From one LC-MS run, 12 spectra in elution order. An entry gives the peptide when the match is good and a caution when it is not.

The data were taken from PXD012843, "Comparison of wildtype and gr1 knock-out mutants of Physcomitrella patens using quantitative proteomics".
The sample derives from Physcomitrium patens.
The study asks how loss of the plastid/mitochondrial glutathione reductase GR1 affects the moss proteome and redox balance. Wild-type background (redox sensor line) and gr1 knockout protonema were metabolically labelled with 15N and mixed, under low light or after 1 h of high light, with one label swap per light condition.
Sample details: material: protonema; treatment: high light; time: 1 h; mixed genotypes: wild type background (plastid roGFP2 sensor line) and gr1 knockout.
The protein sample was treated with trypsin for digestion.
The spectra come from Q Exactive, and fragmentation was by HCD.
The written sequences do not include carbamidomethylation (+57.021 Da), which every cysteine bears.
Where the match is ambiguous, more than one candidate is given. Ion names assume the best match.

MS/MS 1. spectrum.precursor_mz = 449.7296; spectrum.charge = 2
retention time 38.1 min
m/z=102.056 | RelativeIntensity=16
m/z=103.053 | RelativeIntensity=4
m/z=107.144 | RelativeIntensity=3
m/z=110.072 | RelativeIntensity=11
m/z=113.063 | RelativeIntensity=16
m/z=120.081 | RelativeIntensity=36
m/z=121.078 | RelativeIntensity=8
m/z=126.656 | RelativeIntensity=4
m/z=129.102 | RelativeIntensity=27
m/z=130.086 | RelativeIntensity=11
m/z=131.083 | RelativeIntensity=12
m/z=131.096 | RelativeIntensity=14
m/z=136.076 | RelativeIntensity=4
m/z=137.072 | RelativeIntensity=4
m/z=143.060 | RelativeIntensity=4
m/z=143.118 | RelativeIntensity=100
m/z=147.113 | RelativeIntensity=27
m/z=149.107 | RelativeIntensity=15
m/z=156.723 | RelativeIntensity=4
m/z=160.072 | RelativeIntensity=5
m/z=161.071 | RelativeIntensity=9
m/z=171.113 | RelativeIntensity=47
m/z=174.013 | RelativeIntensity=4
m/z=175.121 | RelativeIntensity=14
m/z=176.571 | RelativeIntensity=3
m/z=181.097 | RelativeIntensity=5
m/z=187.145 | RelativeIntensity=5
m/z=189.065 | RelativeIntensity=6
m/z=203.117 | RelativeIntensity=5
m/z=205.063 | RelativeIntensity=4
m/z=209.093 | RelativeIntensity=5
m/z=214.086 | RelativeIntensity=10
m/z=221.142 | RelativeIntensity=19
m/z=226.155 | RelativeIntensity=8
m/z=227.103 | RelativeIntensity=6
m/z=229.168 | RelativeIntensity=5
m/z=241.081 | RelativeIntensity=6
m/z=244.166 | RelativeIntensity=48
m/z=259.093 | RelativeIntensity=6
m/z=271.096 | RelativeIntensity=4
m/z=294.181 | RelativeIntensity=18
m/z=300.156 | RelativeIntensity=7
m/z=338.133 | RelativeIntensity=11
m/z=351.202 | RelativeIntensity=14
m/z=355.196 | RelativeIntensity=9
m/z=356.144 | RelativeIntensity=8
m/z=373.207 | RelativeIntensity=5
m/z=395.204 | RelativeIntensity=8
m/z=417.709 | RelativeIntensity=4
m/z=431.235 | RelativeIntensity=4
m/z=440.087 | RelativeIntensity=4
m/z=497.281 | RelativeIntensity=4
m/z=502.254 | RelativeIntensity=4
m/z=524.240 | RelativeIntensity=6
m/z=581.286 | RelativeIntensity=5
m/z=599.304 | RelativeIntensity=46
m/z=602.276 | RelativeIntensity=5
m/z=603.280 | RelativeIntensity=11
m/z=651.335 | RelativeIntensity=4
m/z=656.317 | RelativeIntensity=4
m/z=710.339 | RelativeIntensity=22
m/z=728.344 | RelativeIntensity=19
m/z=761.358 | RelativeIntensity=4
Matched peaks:
102.056 imm E
129.102 y1-H2O
130.086 y1-NH3
143.118 a2
147.113 y1
171.113 b2
209.093 internal EP-H2O
226.155 y2-H2O
227.103 internal EP
241.081 internal EE-H2O
244.166 y2
259.093 internal EE
300.156 b3
338.133 internal EPE-H2O
355.196 y3-H2O
356.144 internal EPE
373.207 y3
502.254 y4
599.304 y5
710.339 y6-H2O
728.344 y6
Call: AVEPEEPK
Conf.: confident
Modified residues: none; Cleavages seen: 6 of 7; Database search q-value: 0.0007

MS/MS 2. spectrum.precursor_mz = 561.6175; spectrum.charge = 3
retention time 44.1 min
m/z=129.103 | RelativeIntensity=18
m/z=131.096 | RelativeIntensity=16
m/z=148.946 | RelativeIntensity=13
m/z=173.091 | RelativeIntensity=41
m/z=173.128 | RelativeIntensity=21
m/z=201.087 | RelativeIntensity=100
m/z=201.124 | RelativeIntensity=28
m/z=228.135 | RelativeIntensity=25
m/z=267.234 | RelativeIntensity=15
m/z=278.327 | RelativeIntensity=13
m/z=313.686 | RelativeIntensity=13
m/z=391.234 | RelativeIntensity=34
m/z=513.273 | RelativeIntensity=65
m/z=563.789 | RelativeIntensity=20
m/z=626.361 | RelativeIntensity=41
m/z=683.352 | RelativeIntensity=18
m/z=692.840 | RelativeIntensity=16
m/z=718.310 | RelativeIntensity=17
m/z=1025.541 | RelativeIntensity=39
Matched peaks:
173.091 a2
201.087 b2
228.135 internal VQ
313.686 y5^2+
513.273 y9^2+
563.789 y10^2+
626.361 y5
683.352 y12-H2O^2+
1025.541 y9
Call: AEVQETPSNTPEKPR
Conf.: probable
Modified residues: none; Cleavages seen: 4 of 14; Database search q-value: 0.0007; From protein: Uncharacterized protein (LOC112295762, A9SRP3); Taxon: Physcomitrium patens

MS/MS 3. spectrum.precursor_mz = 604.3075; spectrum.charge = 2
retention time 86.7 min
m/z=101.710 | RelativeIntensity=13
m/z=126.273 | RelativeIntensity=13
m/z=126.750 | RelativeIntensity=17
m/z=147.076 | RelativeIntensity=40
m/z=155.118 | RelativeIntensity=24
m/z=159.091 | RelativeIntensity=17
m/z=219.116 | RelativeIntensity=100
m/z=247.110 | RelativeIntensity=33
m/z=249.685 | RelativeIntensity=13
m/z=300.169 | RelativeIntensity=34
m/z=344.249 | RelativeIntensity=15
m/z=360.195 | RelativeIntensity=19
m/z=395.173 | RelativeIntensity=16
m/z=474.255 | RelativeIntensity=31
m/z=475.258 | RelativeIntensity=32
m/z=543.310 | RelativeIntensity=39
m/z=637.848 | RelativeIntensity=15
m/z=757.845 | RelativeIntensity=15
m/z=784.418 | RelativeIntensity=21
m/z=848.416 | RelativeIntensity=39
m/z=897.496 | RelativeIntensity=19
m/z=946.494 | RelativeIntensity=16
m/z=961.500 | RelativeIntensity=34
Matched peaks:
219.116 a2
247.110 b2
360.195 b3
543.310 y5
784.418 y8-CH4SO
848.416 y8
897.496 y9-CH4SO
961.500 y9
Call: M[Oxidation]VLSM[Oxidation]APGLEK
Conf.: probable
Modified residues: oxidation on M1 and oxidation on M5; Cleavages seen: 3 of 10; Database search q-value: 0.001

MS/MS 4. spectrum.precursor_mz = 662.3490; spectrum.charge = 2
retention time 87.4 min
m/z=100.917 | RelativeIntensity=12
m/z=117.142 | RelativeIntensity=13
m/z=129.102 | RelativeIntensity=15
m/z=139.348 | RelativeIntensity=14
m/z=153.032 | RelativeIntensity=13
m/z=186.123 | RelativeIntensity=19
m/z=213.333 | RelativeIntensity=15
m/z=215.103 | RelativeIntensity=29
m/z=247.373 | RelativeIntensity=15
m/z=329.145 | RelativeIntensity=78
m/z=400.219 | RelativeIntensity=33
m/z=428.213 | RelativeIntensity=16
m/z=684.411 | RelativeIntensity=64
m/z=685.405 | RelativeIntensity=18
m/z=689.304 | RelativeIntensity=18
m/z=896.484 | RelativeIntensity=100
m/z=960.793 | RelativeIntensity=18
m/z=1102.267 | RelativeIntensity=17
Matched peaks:
186.123 internal KG
215.103 b2
329.145 b4
400.219 a5
428.213 b5
896.484 y8
Call: VDGGVDAKGRGHR
Conf.: probable
Modified residues: none; Cleavages seen: 3 of 12; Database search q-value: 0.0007; From protein: non-specific serine/threonine protein kinase (LOC112292349, A0A2K1JCJ7); Taxon: Physcomitrium patens

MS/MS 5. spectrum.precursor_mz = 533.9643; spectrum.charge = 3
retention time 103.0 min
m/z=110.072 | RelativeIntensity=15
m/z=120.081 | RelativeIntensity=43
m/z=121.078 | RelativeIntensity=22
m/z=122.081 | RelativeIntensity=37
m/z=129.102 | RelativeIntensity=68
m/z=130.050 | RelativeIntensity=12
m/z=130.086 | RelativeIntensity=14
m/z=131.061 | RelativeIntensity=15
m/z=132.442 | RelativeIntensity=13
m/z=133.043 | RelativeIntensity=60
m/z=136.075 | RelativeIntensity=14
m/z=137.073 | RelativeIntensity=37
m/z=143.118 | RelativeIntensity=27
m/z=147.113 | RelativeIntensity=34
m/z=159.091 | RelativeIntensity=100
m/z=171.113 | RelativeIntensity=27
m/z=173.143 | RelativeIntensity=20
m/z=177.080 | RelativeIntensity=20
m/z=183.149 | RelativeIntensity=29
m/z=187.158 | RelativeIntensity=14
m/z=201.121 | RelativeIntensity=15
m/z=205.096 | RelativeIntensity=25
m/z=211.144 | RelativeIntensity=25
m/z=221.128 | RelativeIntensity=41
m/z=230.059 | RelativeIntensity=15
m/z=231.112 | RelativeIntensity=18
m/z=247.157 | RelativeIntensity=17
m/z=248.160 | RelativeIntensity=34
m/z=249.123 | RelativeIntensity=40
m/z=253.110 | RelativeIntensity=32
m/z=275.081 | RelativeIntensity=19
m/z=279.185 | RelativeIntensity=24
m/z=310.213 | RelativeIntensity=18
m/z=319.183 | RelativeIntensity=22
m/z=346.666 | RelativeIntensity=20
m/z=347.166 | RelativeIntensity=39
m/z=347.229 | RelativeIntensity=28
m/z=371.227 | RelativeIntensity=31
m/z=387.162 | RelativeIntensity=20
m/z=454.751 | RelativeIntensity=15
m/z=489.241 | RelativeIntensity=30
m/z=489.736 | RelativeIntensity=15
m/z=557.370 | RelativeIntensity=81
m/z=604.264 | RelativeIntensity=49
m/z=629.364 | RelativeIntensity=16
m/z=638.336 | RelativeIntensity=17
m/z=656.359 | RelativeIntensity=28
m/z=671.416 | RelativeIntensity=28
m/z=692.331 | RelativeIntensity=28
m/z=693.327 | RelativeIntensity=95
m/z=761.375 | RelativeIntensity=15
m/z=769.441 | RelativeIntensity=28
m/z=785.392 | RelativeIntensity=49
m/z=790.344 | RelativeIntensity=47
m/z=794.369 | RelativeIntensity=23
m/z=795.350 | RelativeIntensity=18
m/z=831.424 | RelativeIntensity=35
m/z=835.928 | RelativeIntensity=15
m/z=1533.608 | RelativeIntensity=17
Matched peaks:
129.102 y1-H2O
130.086 y1-NH3
133.043 imm C(cam)
147.113 y1
248.160 y2
279.185 y5^2+
310.213 internal PIV
347.229 y3
371.227 b3
557.370 y5
656.359 b6
671.416 y6
769.441 b7
831.424 y7
Call: LKEVEGICNPIVTK
Conf.: confident
Modified residues: only the fixed ones; Cleavages seen: 8 of 13; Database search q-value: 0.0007; From protein: Uncharacterized protein (LOC112288048, A9T7Y9); Taxon: Physcomitrium patens

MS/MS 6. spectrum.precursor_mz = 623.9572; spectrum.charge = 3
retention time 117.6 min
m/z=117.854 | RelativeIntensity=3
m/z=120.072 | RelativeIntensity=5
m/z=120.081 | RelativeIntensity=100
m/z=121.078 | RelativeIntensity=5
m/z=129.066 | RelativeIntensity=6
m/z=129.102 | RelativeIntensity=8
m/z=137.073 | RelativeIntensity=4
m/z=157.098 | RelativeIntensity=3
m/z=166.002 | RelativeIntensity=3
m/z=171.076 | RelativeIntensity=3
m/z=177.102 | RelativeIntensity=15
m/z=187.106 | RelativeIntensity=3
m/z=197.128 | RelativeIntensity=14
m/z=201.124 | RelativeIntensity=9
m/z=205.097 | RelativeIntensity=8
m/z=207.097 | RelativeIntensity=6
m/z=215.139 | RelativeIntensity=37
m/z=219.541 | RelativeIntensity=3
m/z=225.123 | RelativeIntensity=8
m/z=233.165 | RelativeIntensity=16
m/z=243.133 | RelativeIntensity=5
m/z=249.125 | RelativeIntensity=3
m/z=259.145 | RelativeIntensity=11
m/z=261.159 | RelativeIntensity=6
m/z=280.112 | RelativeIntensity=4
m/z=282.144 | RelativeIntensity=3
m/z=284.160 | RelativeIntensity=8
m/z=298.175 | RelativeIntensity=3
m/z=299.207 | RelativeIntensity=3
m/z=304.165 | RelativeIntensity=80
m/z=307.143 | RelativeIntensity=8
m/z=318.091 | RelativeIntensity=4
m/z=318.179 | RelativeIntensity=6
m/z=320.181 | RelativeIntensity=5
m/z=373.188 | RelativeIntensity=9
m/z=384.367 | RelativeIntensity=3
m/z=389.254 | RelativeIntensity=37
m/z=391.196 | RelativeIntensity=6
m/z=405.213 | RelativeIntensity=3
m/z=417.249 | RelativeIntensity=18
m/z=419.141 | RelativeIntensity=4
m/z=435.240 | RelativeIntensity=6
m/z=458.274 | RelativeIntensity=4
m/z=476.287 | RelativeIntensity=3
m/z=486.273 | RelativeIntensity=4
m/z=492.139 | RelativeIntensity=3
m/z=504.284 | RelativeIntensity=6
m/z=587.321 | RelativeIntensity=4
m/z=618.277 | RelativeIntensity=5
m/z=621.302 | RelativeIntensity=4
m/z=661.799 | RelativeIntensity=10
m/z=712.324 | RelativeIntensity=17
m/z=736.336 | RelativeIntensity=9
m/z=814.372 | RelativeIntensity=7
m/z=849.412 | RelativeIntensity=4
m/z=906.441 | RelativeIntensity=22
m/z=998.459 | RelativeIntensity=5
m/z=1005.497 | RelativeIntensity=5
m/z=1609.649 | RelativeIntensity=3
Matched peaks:
120.081 imm F
129.102 y1-H2O
157.098 internal VG
177.102 internal GF-CO
205.097 internal GF
215.139 a2
225.123 b2-H2O
243.133 b2
249.125 internal FT
282.144 b3-H2O
307.143 y2
318.091 internal SDD
318.179 internal IGF
419.141 internal TSDD
435.240 y3
618.277 y11^2+
621.302 y5
661.799 y12^2+
712.324 y13^2+
736.336 y6
814.372 y15^2+
849.412 y7
906.441 y8
1005.497 y9
Call: EIGFTSDDVGLDADKCK
Conf.: confident
Modified residues: only the fixed ones; Cleavages seen: 11 of 16; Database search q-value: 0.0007

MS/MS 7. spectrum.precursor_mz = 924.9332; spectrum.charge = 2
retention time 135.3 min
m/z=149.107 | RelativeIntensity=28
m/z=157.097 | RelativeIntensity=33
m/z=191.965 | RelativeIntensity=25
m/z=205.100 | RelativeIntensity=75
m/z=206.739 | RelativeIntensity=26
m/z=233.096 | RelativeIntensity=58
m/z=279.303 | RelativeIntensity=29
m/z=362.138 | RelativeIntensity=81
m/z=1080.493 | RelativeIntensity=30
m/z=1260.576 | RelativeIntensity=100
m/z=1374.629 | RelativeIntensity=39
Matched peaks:
205.100 a2
233.096 b2
362.138 b3
1260.576 y10
1374.629 y11
Call: TMEINPDNQIM[Oxidation]EELR
Conf.: probable
Modified residues: oxidation on M11; Cleavages seen: 4 of 14; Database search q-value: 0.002

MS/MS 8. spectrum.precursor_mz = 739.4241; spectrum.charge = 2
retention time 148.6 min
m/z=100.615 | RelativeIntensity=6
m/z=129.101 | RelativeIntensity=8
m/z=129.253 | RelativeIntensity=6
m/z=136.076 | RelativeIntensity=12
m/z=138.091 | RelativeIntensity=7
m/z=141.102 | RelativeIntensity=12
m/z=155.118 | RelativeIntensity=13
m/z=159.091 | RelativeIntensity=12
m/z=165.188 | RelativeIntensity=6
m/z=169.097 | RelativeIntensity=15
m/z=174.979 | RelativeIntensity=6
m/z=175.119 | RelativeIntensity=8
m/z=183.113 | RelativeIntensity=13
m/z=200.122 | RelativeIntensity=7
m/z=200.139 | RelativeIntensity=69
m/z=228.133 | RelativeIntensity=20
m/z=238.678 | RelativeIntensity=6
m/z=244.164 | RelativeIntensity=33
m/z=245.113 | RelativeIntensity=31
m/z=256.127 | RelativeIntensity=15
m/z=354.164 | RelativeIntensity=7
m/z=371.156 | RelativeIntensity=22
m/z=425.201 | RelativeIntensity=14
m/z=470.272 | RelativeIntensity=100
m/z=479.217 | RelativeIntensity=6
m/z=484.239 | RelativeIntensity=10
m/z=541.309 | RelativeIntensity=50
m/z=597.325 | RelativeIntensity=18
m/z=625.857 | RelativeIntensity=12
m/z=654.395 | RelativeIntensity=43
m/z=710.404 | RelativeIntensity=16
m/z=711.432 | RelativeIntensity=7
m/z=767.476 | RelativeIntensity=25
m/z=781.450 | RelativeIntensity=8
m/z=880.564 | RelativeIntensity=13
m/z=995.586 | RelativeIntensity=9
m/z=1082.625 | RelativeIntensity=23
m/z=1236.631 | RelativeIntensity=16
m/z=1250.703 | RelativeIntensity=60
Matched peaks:
141.102 internal PA-CO
169.097 internal PA
175.119 y1
200.139 a2
228.133 b2
256.127 internal PAS
371.156 internal PASD
470.272 y4
484.239 internal PASDL
541.309 y5
597.325 internal PASDLL
625.857 y12^2+
654.395 y6
767.476 y7
880.564 y8
995.586 y9
1082.625 y10
1250.703 y12
Call: NLPASDLLLAPPTR
Conf.: confident
Modified residues: none; Cleavages seen: 9 of 13; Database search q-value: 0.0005; From protein: NAD(P)-binding domain-containing protein (LOC112276227, A0A2K1IJK8); Taxon: Physcomitrium patens

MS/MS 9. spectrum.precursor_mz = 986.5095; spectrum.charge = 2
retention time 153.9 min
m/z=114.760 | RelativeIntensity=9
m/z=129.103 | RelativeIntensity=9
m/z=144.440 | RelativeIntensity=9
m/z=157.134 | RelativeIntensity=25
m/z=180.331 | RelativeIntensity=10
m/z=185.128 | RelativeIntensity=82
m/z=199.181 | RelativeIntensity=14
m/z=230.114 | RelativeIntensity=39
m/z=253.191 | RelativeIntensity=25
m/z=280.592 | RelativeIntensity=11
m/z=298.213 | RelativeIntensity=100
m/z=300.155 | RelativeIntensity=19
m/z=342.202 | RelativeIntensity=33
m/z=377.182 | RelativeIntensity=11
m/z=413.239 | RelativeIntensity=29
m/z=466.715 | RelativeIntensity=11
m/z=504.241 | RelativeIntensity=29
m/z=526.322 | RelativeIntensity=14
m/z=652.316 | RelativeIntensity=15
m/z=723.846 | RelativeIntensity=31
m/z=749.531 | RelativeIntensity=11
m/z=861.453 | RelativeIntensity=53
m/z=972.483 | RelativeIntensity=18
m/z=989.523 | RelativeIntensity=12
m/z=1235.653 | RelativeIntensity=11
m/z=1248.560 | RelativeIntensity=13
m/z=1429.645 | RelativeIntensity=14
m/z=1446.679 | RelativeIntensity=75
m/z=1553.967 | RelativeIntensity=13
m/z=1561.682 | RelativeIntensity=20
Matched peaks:
129.103 y1-H2O
157.134 a2
185.128 b2
298.213 b3
342.202 internal IID
413.239 internal AIID
504.241 y4
526.322 b5
723.846 y13^2+
861.453 y7
972.483 y8-NH3
1429.645 y13-NH3
1446.679 y13
Call: LAIIDPTSGDQPLFNENK
Conf.: probable
Modified residues: none; Cleavages seen: 5 of 17; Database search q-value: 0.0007; From protein: Asparagine synthetase [glutamine-hydrolyzing] (LOC112282879, A9TWP8); Taxon: Physcomitrium patens

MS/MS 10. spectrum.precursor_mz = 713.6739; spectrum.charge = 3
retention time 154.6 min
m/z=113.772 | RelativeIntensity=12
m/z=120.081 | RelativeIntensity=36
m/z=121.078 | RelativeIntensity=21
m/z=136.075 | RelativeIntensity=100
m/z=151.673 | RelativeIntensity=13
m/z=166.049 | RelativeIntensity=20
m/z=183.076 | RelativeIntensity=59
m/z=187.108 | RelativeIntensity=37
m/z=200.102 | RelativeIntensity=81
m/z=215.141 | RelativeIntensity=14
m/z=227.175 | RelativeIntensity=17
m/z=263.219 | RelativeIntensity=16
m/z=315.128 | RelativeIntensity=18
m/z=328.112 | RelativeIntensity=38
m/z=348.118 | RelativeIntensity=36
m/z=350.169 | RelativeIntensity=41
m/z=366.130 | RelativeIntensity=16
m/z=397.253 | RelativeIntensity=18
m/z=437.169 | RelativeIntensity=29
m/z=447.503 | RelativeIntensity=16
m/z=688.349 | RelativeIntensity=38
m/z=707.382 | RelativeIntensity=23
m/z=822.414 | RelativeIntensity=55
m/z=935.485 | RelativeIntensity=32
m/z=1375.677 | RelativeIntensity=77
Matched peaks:
120.081 imm F
136.075 imm Y
183.076 b2-NH3
200.102 b2
227.175 internal LI
315.128 b3
328.112 internal PDD
348.118 internal DSY-H2O
366.130 internal DSY
397.253 y3
688.349 y11^2+
707.382 y5
822.414 y6
935.485 y7
1375.677 y11
Call: AQDSYAQPDDLIDFYHLK
Conf.: probable
Modified residues: none; Cleavages seen: 7 of 17; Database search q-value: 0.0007

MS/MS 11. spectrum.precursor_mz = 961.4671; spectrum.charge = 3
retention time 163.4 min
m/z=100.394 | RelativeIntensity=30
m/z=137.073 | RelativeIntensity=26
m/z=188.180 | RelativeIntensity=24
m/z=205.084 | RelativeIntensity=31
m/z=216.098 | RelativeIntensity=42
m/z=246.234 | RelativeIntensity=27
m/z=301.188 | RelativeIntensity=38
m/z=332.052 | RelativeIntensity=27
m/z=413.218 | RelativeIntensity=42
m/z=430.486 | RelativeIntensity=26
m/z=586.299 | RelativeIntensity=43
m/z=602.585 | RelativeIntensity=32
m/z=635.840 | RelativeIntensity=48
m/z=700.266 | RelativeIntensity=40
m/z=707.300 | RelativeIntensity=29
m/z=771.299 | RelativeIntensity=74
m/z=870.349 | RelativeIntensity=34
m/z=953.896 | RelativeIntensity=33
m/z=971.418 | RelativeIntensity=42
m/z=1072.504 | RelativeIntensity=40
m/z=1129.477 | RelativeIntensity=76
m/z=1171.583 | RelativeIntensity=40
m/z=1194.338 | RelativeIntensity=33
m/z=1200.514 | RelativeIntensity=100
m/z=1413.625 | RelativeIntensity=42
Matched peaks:
216.098 b3
700.266 y6
707.300 y7-CH4SO
771.299 y7
870.349 y8
971.418 y9
1129.477 y11
1171.583 b13
1200.514 y12
1413.625 y14
Call: SAGITNDVAASALVGAANVAGTTVASGM[Oxidation]M[Oxidation]DK
Conf.: probable
Modified residues: oxidation on M28 and oxidation on M29; Cleavages seen: 9 of 30; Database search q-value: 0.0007; From protein: Major facilitator superfamily (MFS) profile domain-containing protein (LOC112277325, A9SWL4); Taxon: Physcomitrium patens

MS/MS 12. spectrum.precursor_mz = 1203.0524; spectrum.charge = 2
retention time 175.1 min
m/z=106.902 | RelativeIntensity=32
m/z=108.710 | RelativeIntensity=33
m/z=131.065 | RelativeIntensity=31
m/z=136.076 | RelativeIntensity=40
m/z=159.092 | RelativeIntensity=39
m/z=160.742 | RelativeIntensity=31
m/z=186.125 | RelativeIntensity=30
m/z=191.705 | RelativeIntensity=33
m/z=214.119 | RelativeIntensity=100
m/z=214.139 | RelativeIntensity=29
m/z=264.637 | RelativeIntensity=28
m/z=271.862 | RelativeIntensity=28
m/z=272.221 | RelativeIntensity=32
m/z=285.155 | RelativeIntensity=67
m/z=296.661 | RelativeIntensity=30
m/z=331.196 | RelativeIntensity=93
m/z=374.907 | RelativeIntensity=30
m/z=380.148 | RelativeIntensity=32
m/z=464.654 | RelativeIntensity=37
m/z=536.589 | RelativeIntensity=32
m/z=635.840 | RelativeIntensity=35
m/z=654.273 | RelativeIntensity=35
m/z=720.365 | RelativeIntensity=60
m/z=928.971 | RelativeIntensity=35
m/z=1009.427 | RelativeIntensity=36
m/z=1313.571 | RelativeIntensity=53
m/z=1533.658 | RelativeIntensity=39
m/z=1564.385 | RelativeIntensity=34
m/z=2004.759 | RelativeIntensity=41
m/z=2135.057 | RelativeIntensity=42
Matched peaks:
136.076 imm Y
186.125 a2
214.119 b2
285.155 b3
331.196 y3
1313.571 y11
1533.658 y13
Call: NVAAGMTGGLGYFLDEDDTFPSK
Conf.: possible